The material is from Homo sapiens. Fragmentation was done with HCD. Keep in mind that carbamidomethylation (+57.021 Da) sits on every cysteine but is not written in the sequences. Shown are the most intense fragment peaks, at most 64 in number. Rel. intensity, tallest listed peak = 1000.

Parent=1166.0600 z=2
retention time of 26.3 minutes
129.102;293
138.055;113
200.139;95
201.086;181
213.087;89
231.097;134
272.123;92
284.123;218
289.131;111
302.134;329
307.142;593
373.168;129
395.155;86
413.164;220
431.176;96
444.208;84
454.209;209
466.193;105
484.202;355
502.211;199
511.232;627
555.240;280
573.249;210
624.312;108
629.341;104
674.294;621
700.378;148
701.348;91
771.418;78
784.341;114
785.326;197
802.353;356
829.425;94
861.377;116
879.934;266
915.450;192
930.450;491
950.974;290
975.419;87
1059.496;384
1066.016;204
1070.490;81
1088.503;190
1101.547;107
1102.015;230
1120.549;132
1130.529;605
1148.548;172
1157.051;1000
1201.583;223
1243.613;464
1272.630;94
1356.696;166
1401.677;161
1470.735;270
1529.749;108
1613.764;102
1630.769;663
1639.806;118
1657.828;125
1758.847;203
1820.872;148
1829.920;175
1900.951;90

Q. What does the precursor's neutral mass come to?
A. First m/z − 1.00728, then × 2: 2330.105 Da.

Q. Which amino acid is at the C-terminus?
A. It is lysine (K).

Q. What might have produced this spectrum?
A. EATEAAKCNLLAEKQYGFCK
Match probability: 0.99
Not ruled out: -

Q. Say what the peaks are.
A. 307.142: y2, 454.209: y3, 511.232: y4, 674.294: y5, 802.353: y6, 930.450: y7, 1059.496: y8, 1130.529: y9, 1243.613: y10, 1356.696: y11, 1470.735: y12, 1630.769: y13, 1758.847: y14, 879.934: y14 2+, 1829.920: y15, 915.450: y15 2+, 1900.951: y16, 950.974: y16 2+, 1066.016: y18 2+, 1101.547: y19 2+, 201.086: b2, 302.134: b3, 431.176: b4, 502.211: b5, 573.249: b6, 701.348: b7, 861.377: b8, 975.419: b9, 1088.503: b10, 1201.583: b11, 1272.630: b12, 1401.677: b13, 1529.749: b14, 1657.828: b15, 829.425: b15 2+, 1820.872: b16, 129.102: y1-H2O, 289.131: y2-H2O, 785.326: y6-NH3, 1613.764: y13-NH3, 284.123: b3-H2O, 413.164: b4-H2O, 484.202: b5-H2O, 555.240: b6-H2O, 1070.490: b10-H2O, 1639.806: b15-H2O, 1157.051: prec-H2O 2+, 200.139: internal AK, 213.087: internal TE-H2O, 231.097: internal TE, 272.123: internal EAA, 373.168: internal ATEA

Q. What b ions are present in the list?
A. b2, b3, b4, b5, b6, b7, b8, b9, b10, b11, b12, b13, b14, b15 and b16.